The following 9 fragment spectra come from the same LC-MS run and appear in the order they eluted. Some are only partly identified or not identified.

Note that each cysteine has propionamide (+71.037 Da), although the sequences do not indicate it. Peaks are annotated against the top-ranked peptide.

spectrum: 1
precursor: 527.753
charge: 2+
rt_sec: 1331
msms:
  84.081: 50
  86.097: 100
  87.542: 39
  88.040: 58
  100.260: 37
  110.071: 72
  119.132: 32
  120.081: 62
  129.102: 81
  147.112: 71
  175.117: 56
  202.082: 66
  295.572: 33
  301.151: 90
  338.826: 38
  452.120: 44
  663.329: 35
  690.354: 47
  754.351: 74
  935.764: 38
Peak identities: -
Call: unassigned
Observed mass: 1053.491 Da

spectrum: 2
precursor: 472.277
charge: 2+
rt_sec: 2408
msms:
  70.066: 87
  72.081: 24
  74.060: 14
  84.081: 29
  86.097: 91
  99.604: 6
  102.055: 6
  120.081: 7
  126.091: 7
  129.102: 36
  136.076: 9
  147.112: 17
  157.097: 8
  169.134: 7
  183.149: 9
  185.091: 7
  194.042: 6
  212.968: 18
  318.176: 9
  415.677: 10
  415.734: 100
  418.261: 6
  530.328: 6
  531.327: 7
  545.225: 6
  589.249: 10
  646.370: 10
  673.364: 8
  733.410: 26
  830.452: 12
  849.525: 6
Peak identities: 147.112: y(1)+ +K, 418.261: y(4)+ +TGL, 646.370: y(6)+ +VE, 733.410: y(7)+ +S, 830.452: y(8)+ +P, 415.734: y(8)++, 129.102: y(1)-H2O+, 183.149: a(2)+, 157.097: internal-PS-CO, 185.091: internal-PS, 70.066: P immonium, 72.081: V immonium, 74.060: T immonium, 84.081: K-NH3 immonium, 86.097: L/I immonium, 102.055: E immonium
Call: IPSVETGLK 85%
Species: Bos taurus
Observed mass: 942.539 Da
Residues the ladder does not order: V4-E5, T6-L8

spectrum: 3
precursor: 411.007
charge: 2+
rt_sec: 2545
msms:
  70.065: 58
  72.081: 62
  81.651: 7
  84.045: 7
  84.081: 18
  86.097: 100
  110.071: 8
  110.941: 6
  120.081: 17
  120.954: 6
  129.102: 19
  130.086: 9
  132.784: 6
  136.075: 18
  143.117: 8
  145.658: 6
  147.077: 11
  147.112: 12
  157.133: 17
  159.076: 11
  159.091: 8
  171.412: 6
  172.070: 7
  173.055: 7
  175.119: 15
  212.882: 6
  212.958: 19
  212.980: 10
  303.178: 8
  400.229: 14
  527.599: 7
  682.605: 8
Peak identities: -
Call: none found
Observed mass: 819.999 Da

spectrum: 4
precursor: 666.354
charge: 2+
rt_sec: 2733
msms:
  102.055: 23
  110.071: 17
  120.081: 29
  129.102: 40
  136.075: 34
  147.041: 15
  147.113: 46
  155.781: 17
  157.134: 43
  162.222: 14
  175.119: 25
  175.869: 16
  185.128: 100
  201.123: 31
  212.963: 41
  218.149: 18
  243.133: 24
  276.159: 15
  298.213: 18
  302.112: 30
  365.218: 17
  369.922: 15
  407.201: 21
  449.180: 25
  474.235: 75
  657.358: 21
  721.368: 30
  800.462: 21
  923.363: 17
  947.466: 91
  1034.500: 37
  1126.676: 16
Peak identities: -
Call: unidentified
Observed mass: 1330.693 Da

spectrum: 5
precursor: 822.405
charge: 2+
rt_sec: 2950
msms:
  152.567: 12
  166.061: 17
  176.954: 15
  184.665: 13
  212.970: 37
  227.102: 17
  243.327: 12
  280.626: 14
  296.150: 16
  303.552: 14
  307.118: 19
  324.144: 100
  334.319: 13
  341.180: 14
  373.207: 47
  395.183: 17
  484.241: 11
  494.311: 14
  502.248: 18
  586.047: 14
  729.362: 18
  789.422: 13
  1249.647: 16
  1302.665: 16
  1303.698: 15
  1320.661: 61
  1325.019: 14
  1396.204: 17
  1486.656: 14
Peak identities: 373.207: y(3)+ +PEK, 502.248: y(4)+ +E, 1320.661: y(11)+, 729.362: y(12)++ +H, 324.144: b(2)+ +WH, 395.183: b(3)+ +A, 484.241: y(4)-H2O+, 296.150: a(2)+, 227.102: internal-EP
Call: WHATEQYIIEPEK 90%
Species: Bos taurus
Observed mass: 1642.795 Da
Residues the ladder does not order: T4-I9, P11-K13

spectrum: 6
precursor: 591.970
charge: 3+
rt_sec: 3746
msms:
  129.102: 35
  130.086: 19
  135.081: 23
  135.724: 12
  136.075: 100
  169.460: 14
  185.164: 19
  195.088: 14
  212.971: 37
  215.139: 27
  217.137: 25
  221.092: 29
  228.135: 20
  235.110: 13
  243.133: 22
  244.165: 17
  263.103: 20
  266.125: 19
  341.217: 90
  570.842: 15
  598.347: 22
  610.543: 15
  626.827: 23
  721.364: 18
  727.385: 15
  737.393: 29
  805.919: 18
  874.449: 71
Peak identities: 244.165: y(2)+ +PK, 341.217: y(3)+ +P, 874.449: y(8)+, 626.827: y(12)++, 805.919: y(16)++, 221.092: b(2)+ +YG, 129.102: y(1)-H2O+, 130.086: y(1)-NH3+, 195.088: internal-GH, 266.125: internal-AGH, 136.075: Y immonium
Call: YGTSIAGHIPTGFMPPK 90%
Species: Bos taurus
Observed mass: 1772.888 Da
Residues the ladder does not order: T3-I5, A6-I9, P10-M14, P16-K17

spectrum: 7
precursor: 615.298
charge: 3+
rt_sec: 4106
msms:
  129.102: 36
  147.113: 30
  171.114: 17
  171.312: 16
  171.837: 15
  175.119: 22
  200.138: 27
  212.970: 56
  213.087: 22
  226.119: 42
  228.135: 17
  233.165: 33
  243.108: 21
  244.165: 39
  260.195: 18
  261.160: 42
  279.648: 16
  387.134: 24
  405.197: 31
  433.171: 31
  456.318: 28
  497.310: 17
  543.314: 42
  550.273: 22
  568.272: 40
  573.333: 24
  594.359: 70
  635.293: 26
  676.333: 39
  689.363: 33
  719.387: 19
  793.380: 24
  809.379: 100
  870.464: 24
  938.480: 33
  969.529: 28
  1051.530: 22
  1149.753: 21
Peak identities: 147.113: y(1)+ +K, 260.195: y(2)+ +L, 809.379: y(6)+, 405.197: y(6)++, 1051.530: y(8)+ +LE, 243.108: b(2)+ +QN, 568.272: b(5)+ +PDI, 793.380: b(7)+ +PQ, 129.102: y(1)-H2O+, 550.273: b(5)-H2O+, 387.134: internal-PCD
Call: QNPDIPQLEPCDYLK 90%
Species: Bos taurus
Observed mass: 1842.872 Da
Residues the ladder does not order: Q1-N2, P3-I5, P6-Q7, L8-E9, P10-Y13

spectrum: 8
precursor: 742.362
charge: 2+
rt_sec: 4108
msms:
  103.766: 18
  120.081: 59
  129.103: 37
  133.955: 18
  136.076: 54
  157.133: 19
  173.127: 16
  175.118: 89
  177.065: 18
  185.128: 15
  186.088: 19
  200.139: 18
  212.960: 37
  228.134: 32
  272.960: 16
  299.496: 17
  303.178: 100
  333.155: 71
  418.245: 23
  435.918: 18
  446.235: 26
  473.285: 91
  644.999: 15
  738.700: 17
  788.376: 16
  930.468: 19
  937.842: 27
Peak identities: -
Call: unidentified
Observed mass: 1482.709 Da

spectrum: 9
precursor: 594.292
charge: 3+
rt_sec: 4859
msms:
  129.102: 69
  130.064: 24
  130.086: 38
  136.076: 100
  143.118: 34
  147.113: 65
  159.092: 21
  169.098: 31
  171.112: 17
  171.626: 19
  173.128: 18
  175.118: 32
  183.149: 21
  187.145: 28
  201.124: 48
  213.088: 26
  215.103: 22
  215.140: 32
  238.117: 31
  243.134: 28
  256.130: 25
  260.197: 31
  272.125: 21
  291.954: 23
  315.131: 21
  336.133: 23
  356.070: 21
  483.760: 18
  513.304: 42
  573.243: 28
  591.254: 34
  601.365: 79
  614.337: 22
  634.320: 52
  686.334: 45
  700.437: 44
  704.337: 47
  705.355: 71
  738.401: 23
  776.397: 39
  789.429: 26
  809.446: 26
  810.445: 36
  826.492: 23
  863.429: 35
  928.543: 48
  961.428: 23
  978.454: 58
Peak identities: 147.113: y(1)+ +K, 260.197: y(2)+ +I, 634.320: y(5)+ +ENM, 705.355: y(6)+ +A, 776.397: y(7)+ +A, 863.429: y(8)+ +S, 978.454: y(9)+ +D, 336.133: b(3)+ +MGF, 591.254: b(6)+ +PAS, 704.337: b(7)+ +I, 129.102: y(1)-H2O+, 130.086: y(1)-NH3+, 961.428: y(9)-NH3+, 573.243: b(6)-H2O+, 686.334: b(7)-H2O+, 238.117: internal-PAS-H2O, 256.130: internal-PAS, 272.125: internal-AAE, 315.131: internal-AEN
Call: MGFPASIVDSAAENMIK 99%
Species: Bos taurus
Observed mass: 1779.854 Da
Residues the ladder does not order: M1-F3, P4-S6, E13-M15

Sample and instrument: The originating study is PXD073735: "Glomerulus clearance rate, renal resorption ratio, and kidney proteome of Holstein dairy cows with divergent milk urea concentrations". Organism of origin: Bos taurus. Experimental condition: strain: German Holstein; material: kidney cortex and medulla; medium: total mixed ration, 15% crude protein. Enzyme used for proteolysis: trypsin. For these measurements the instrument was Q Exactive HF.